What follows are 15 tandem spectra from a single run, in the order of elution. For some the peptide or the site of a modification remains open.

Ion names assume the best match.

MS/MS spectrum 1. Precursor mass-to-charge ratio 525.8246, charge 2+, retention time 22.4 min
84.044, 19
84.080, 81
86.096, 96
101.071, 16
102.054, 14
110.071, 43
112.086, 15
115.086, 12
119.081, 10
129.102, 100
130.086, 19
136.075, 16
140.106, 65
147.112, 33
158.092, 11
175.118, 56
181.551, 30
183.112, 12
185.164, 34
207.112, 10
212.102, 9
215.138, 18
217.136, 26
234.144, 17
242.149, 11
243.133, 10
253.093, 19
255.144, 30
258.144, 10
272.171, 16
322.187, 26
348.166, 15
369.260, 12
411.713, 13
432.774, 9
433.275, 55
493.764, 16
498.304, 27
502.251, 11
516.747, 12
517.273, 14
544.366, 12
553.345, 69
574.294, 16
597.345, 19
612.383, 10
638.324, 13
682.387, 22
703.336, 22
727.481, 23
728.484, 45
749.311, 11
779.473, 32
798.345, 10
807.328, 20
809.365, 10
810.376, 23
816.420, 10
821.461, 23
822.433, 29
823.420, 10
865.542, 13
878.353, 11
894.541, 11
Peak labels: 84.044 (imm E-18), 86.096 (imm L/I), 102.054 (imm E), 112.086 (imm R-17), 158.092 (y1-17), 175.118 (y1), 185.164 (a2), 255.144 (y2-17), 272.171 (y2), 369.260 (b3), 498.304 (b4), 553.345 (y4), 682.387 (y5), 779.473 (b6), 821.461 (y6-17)
Best candidate: VIREPK(+56.03)PR, 90%
Mods: propionylation on K6 | Elemental formula: C47H83N15O12 | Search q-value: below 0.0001

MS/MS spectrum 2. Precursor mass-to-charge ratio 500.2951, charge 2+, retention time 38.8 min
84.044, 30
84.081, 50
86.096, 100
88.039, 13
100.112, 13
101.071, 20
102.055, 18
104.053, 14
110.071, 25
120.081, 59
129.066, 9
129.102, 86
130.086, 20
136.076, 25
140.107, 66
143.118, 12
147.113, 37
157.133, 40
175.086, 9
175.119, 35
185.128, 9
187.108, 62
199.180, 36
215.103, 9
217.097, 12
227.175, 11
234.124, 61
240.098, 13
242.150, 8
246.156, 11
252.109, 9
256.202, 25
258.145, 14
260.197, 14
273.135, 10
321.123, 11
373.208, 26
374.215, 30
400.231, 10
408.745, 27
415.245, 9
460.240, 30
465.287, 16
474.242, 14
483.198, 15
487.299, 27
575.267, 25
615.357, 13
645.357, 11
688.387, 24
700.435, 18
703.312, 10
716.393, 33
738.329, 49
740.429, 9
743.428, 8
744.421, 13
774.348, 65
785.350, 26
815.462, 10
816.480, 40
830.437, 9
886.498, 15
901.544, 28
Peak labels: 84.044 (imm E-18), 102.055 (imm E), 157.133 (a1), 175.119 (y1), 256.202 (a2), 716.393 (y5), 815.462 (y6)
Best candidate: K(+56.03)VEEK(+56.03)VR, 40%

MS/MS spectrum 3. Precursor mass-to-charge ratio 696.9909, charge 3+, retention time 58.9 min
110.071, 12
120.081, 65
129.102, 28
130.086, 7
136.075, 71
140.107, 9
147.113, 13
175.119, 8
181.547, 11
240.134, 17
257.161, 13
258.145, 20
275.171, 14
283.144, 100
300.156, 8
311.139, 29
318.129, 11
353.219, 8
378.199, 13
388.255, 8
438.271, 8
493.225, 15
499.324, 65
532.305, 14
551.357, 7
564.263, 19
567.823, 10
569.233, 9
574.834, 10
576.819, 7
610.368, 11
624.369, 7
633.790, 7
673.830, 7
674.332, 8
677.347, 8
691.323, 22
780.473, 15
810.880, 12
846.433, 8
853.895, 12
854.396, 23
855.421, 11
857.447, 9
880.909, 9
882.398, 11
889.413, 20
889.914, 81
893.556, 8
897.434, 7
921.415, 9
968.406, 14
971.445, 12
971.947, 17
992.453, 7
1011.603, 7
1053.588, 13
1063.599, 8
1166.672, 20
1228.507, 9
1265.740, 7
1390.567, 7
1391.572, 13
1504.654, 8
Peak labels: 110.071 (imm H), 120.081 (imm F), 129.102 (y1-18), 130.086 (y1-17), 136.075 (imm Y), 147.113 (y1), 257.161 (y2-18), 258.145 (y2-17), 275.171 (y2), 283.144 (a2), 311.139 (b2), 388.255 (y3), 673.830 (y10^2+), 674.332 (y10^2+ 13C), 853.895 (y14^2+), 854.396 (y14^2+ 13C), 889.413 (y15^2+), 889.914 (y15^2+ 13C), 1391.572 (b12-18)
Best candidate: FYASSGEHEK(+56.03)C(+57.02)GQYIQK picked at isotope +1, 40%

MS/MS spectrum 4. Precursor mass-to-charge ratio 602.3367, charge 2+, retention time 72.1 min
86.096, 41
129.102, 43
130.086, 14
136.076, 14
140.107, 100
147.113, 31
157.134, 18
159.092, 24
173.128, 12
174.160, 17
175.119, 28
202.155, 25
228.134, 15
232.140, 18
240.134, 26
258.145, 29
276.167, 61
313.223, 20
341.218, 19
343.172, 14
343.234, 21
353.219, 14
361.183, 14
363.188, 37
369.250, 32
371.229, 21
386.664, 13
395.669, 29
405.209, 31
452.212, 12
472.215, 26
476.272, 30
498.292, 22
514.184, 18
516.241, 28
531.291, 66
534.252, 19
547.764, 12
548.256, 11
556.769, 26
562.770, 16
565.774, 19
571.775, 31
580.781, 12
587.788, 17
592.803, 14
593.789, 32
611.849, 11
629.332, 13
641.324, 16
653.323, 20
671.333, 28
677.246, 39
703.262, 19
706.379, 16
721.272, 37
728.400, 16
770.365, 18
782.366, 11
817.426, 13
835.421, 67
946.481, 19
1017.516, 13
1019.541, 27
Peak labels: 86.096 (imm L/I), 129.102 (y1-18), 130.086 (y1-17), 147.113 (y1), 157.134 (a1), 258.145 (y2-18), 363.188 (y3), 369.250 (b2), 476.272 (y4), 498.292 (b3), 629.332 (b4), 706.379 (y6), 728.400 (b5), 835.421 (y7), 1019.541 (y8)
Best candidate: K(+56.03)K(+56.03)EMVLSEK, 90%
Mods: propionylation on K1 and propionylation on K2 | Elemental formula: C53H94N12O17S | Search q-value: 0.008

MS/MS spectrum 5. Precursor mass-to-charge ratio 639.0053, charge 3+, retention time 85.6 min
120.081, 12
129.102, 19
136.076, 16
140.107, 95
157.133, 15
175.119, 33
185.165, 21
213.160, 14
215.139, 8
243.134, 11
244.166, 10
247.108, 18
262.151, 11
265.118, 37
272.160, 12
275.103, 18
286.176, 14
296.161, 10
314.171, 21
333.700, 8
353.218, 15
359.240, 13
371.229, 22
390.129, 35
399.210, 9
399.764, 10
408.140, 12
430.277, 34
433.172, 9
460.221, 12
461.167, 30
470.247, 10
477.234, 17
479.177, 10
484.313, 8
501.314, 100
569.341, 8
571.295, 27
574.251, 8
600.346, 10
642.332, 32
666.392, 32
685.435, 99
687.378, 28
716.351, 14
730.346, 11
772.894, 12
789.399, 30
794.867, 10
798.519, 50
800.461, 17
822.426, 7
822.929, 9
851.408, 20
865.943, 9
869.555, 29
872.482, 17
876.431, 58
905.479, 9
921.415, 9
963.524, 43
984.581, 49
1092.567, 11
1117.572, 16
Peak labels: 120.081 (imm F), 157.133 (a1), 175.119 (y1), 244.166 (a2), 272.160 (b2), 353.218 (b3-18), 371.229 (b3), 399.210 (y3), 470.247 (y4), 484.313 (b4), 571.295 (y5), 642.332 (y6), 716.351 (y13^2+), 772.894 (y14^2+), 789.399 (y7), 822.426 (y15^2+), 822.929 (y15^2+ 13C), 865.943 (y16^2+), 876.431 (y8), 1117.572 (y10)
Best candidate: K(+56.03)SVLADQGK(+56.03)SFATASHR, 90%
Mods: propionylation on K1 and propionylation on K9 | Elemental formula: C83H135N25O27 | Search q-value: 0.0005

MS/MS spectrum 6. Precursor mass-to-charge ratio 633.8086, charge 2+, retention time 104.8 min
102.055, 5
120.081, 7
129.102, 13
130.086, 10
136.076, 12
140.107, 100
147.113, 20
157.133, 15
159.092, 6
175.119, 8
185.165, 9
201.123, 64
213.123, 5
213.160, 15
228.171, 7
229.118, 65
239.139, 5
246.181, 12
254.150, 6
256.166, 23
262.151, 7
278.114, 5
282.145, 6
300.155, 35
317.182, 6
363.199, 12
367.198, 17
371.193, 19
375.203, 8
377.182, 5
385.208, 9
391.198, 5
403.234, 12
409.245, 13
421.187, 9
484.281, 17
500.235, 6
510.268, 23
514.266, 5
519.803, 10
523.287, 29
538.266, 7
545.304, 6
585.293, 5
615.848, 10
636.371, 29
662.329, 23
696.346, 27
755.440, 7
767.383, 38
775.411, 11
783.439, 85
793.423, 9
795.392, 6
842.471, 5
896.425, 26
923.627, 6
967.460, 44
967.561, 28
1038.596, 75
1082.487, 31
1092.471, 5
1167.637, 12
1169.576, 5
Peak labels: 102.055 (imm E), 120.081 (imm F), 157.133 (a1), 159.092 (imm W), 175.119 (y1), 262.151 (y2), 282.145 (b2-18), 300.155 (b2), 363.199 (y3), 371.193 (b3), 500.235 (b4), 510.268 (y4), 696.346 (y5), 767.383 (y6), 896.425 (y7), 967.460 (y8), 1082.487 (y9)
Best candidate: K(+56.03)DAEAWFTSR, 80%; else (+56.03)-KDAEAWFTSR, 10%
The doubt is over which residue is modified.

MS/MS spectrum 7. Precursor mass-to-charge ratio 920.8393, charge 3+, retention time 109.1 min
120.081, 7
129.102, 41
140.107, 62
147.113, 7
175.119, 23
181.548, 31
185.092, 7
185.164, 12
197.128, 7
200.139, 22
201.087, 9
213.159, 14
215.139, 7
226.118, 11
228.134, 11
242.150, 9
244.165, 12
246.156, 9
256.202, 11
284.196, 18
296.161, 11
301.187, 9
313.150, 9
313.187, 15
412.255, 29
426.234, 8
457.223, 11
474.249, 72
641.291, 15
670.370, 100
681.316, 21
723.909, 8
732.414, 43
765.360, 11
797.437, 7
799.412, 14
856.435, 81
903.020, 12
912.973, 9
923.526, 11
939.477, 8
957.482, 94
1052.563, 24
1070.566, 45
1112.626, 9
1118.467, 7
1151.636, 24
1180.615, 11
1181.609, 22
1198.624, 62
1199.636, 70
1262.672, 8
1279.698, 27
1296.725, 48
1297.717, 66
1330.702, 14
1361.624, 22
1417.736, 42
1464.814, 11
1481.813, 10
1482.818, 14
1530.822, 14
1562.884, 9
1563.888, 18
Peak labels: 175.119 (y1), 185.164 (a2), 197.128 (int PV), 200.139 (int AK), 201.087 (int AE), 213.159 (b2), 215.139 (int LT), 226.118 (int PQ), 228.134 (int VQ), 242.150 (int QL), 246.156 (y2), 256.202 (a3), 284.196 (b3), 313.187 (int QK(+56.03)), 412.255 (int VQK(+56.03)), 457.223 (y4-17), 474.249 (y4), 641.291 (int PQNTAE), 670.370 (y6), 732.414 (b13^2+), 799.412 (y7), 856.435 (y8), 923.526 (b9), 939.477 (y9-18), 957.482 (y9), 1052.563 (b10), 1070.566 (y10), 1151.636 (b11), 1180.615 (y11-18), 1198.624 (y11), 1199.636 (y11 13C), 1262.672 (b12-17), 1279.698 (b12), 1481.813 (y13), 1482.818 (y13 13C), 1562.884 (b14)
Best candidate: VLAKPQNTAEVQK(+56.03)VQLTGEPVPMAR, 90%
Mods: propionylation on K13 | Elemental formula: C121H206N34O37S | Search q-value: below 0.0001

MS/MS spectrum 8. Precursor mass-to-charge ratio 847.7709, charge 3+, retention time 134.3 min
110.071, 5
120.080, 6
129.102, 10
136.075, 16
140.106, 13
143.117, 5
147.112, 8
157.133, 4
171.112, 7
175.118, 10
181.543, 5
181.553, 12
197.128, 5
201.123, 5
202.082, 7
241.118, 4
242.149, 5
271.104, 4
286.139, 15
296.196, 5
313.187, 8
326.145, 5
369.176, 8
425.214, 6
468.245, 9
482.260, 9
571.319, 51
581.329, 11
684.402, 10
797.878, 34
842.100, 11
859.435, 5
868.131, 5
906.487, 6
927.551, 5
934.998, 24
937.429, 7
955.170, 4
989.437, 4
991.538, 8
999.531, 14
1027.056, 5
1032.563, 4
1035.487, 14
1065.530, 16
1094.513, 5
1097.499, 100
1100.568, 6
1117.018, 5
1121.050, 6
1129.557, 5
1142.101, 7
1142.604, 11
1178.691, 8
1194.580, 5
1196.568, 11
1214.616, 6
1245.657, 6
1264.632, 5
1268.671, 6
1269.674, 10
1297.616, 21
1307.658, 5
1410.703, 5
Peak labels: 110.071 (imm H), 120.080 (imm F), 129.102 (y1-18), 143.117 (a2), 147.112 (y1), 171.112 (b2), 842.100 (p-17^3+), 1065.530 (y18^2+), 1094.513 (y9), 1121.050 (y19-17^2+), 1129.557 (y19^2+), 1214.616 (y21^2+)
Best candidate: LGIQTDDK(+57.02)GHIIVDEFQNTNVK, 20%; else LGIQTDDKGH(+57.02)IIVDEFQNTNVK, 5%
The doubt is over which residue is modified.

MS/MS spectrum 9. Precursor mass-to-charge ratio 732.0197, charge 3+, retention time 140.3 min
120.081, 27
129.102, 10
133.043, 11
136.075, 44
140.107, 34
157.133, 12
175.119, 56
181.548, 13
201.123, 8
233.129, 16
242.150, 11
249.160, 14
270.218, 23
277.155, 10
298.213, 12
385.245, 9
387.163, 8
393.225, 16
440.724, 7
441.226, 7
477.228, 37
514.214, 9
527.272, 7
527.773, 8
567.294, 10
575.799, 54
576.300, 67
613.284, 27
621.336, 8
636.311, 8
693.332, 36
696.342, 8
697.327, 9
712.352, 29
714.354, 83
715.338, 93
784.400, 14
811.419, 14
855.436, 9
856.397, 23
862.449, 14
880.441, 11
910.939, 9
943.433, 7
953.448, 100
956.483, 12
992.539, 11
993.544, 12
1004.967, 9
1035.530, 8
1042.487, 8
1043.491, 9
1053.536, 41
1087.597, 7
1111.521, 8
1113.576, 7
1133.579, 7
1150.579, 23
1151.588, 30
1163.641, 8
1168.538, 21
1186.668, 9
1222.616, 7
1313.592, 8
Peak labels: 120.081 (imm F), 133.043 (imm C(cam)), 136.075 (imm Y), 157.133 (a1), 175.119 (y1), 270.218 (a2), 298.213 (b2), 385.245 (b3), 477.228 (y8^2+), 636.311 (y5), 693.332 (y6), 856.397 (y7), 862.449 (b7), 953.448 (y8), 1004.967 (y18^2+), 1111.521 (y10), 1168.538 (y11), 1313.592 (y12-18)
Best candidate: K(+56.03)LSVAC(+57.02)FYGGTPYGGQFER picked at isotope +1, 75%

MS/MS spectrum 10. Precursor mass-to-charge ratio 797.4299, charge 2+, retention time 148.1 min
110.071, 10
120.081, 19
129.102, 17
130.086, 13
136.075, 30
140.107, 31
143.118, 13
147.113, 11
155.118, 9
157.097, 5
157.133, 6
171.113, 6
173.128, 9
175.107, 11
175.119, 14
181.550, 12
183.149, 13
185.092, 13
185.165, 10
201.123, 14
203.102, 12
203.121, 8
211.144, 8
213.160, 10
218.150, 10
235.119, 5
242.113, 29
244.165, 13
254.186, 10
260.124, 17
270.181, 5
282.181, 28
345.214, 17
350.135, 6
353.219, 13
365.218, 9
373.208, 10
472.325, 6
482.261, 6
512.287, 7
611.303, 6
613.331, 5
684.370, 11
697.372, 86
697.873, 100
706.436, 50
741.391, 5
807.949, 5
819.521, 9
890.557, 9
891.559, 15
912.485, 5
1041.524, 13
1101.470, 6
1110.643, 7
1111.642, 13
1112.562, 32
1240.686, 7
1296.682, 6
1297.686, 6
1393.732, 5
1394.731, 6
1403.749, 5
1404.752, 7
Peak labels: 120.081 (imm F), 129.102 (y1-18), 130.086 (y1-17), 147.113 (y1), 173.128 (a2), 201.123 (b2), 218.150 (y2), 270.181 (a3), 353.219 (int PK(+56.03)A), 365.218 (y3), 482.261 (b9-18^2+), 512.287 (y4), 611.303 (int PK(+56.03)AEE), 613.331 (y5), 684.370 (y6), 697.372 (y12^2+), 697.873 (y12^2+ 13C), 912.485 (y8), 1041.524 (y9), 1112.562 (y10), 1296.682 (y11), 1297.686 (y11 13C), 1393.732 (y12), 1394.731 (y12 13C)
Best candidate: LSPK(+56.03)AEEVATFFAK, 90%
Mods: propionylation on K4 | Elemental formula: C75H116N16O22 | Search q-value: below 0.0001

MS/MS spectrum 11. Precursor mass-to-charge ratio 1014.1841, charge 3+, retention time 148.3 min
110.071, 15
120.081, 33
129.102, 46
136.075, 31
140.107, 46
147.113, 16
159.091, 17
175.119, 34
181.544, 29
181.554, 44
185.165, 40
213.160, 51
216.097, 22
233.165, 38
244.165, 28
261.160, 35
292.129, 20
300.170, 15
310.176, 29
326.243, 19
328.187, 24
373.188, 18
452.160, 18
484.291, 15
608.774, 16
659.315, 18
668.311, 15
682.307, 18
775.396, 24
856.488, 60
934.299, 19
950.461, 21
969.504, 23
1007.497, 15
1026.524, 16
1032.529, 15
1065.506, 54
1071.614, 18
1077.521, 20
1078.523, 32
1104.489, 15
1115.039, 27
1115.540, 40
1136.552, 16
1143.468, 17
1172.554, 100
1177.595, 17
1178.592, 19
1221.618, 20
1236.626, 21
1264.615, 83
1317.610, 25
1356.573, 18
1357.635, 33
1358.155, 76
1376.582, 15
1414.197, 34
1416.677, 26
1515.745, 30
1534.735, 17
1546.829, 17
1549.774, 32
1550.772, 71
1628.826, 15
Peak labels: 159.091 (imm W), 175.119 (y1), 185.165 (a2), 213.160 (b2), 326.243 (b3), 484.291 (y4-17), 950.461 (y16^2+), 1026.524 (y8-17), 1065.506 (y18^2+), 1115.039 (y19^2+), 1115.540 (y19^2+ 13C), 1172.554 (y20^2+), 1264.615 (y21^2+), 1414.197 (y23^2+)
Best candidate: VILWK(+56.03)DVTEAEQAEEQARQEEQVVR picked at isotope +1, 40%

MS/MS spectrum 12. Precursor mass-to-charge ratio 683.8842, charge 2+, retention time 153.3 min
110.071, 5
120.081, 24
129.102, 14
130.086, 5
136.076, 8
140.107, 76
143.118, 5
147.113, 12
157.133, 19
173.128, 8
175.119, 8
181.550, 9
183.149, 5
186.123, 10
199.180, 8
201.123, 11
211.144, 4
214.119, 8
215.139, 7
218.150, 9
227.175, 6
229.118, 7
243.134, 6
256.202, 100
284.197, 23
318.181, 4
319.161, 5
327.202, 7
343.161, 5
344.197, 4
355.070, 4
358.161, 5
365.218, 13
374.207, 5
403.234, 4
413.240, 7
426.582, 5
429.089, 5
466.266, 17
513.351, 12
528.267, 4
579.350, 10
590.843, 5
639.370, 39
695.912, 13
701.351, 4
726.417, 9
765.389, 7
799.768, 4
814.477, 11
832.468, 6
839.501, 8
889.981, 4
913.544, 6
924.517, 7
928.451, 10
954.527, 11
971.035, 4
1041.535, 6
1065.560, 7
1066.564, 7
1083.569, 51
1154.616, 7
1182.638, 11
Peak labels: 120.081 (imm F), 129.102 (y1-18), 130.086 (y1-17), 147.113 (y1), 157.133 (a1), 201.123 (y2-17), 215.139 (int LT), 218.150 (y2), 229.118 (int VE), 256.202 (a2), 284.197 (b2), 358.161 (int EDL), 365.218 (y3), 413.240 (b3), 466.266 (y4), 528.267 (b4), 579.350 (y5), 726.417 (y6), 839.501 (y7), 954.527 (y8), 1065.560 (y9-18), 1066.564 (y9-18 13C), 1083.569 (y9), 1182.638 (y10)
Best candidate: K(+56.03)VEDLFLTFAK, 90%
Mods: propionylation on K1 | Elemental formula: C66H103N13O18 | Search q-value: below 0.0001

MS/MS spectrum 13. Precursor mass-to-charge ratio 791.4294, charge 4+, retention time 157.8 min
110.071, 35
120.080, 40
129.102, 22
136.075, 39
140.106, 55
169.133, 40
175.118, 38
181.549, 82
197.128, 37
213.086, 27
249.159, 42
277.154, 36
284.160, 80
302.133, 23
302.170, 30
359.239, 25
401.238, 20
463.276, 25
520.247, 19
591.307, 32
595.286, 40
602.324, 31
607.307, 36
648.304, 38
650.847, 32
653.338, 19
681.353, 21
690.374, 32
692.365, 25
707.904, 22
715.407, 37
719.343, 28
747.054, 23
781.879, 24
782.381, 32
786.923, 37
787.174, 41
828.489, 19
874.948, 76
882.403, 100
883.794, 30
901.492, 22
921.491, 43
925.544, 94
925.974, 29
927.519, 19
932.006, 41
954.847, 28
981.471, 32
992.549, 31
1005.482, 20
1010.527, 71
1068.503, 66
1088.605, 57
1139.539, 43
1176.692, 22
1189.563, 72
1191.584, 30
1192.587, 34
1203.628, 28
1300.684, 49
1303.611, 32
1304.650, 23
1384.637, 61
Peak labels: 110.071 (imm H), 136.075 (imm Y), 169.133 (int PV-28), 175.118 (y1), 197.128 (int PV), 213.086 (int PD), 284.160 (b3-18), 302.170 (b3), 359.239 (y3), 401.238 (b4), 463.276 (y8^2+), 602.324 (y5), 650.847 (y11^2+), 692.365 (b18^3+), 707.904 (b12^2+), 715.407 (y6), 786.923 (p-18^4+), 787.174 (p-17^4+), 828.489 (y7), 874.948 (y15^2+), 883.794 (y22^3+), 921.491 (y23^3+), 925.544 (y8), 932.006 (b16^2+), 1088.605 (y9), 1176.692 (b10), 1203.628 (y10), 1300.684 (y11)
Best candidate: STLVLHDLLK(+56.03)HTPVDHPDYPLLQDALR, 85%
Mods: propionylation on K10 | Elemental formula: C144H228N38O42 | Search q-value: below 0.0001

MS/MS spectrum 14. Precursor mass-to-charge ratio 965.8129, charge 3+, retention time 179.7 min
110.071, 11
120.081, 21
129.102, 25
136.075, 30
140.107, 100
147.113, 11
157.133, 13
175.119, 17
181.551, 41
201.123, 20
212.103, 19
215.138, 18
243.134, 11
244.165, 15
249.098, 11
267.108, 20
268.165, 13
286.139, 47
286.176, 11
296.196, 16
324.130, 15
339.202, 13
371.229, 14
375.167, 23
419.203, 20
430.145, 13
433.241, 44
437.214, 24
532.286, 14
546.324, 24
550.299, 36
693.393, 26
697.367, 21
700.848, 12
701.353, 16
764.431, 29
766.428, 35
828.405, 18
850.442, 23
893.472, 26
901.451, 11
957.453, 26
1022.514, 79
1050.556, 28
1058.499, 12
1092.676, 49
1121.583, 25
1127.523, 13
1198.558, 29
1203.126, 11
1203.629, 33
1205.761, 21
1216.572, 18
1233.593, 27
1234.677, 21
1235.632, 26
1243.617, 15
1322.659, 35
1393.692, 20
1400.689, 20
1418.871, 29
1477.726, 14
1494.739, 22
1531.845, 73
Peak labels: 110.071 (imm H), 120.081 (imm F), 129.102 (y1-18), 147.113 (y1), 201.123 (y2-17), 249.098 (b2-18), 267.108 (b2), 268.165 (int K(+56.03)T-18), 286.176 (int K(+56.03)T), 324.130 (b3), 419.203 (b4-18), 433.241 (y4), 437.214 (b4), 532.286 (b5-18), 546.324 (y5), 550.299 (b5), 693.393 (y6), 697.367 (b6), 700.848 (b12^2+), 701.353 (b12^2+ 13C), 764.431 (y7), 828.405 (b7), 893.472 (y8), 957.453 (b8), 1022.514 (y9), 1058.499 (b9), 1121.583 (y10), 1127.523 (b10-18), 1198.558 (b11-18), 1216.572 (b11), 1235.632 (y11), 1322.659 (y12), 1393.692 (y13), 1400.689 (b12), 1477.726 (y14-17), 1494.739 (y14)
Best candidate: EHGLIFMETSAK(+56.03)TASNVEEAFINTAK picked at isotope +1, 90%
Mods: propionylation on K12 | Elemental formula: C127H200N32O43S | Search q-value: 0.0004

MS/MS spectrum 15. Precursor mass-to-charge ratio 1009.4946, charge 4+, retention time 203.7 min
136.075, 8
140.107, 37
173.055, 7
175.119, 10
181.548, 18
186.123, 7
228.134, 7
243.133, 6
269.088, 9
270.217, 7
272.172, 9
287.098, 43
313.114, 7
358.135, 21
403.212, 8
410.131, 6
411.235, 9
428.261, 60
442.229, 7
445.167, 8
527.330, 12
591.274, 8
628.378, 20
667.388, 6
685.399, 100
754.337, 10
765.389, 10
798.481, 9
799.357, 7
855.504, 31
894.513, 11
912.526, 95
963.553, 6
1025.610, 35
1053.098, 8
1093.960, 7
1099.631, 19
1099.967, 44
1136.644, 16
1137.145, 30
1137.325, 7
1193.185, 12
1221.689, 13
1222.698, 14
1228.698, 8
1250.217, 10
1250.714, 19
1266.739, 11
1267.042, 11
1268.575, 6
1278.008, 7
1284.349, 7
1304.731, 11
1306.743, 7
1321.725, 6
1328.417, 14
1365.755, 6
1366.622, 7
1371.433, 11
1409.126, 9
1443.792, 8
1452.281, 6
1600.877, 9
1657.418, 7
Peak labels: 136.075 (imm Y), 175.119 (y1), 272.172 (y2), 403.212 (y3), 591.274 (y5), 754.337 (y6), 1366.622 (y11)
Best candidate: LKDINK(+56.03)VAEDLESEGLMAEEVQAVQQQEVYGMMPR picked at isotope +1, 25%; else LK(+56.03)DINKVAEDLESEGLMAEEVQAVQQQEVYGMMPR picked at isotope +1, 15%
The doubt is over which residue is modified.

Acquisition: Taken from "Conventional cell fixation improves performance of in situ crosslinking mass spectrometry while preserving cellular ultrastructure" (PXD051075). Species listed for the study: Escherichia coli and Homo sapiens. The study tests whether pre-fixing cells with 4% formaldehyde, optionally followed by Triton X-100 permeabilization, preserves cell structure and improves in situ protein labeling and crosslinking for crosslinking mass spectrometry. These runs are monovalent NHS-ester labeling experiments in A549 lung carcinoma cells, comparing live cells with formaldehyde-fixed and fixed plus permeabilized cells, to measure the percent of the proteome labeled. Conditions of this sample: strain: A549; material: cells; treatment: 4% formaldehyde fixation; dose: 1 mM labeling reagent; time: 30 min labeling; medium: Ham's F-12K with 10% FBS. Proteolysis was carried out with trypsin. Peptides were fragmented with HCD and the spectra were recorded on Orbitrap Eclipse.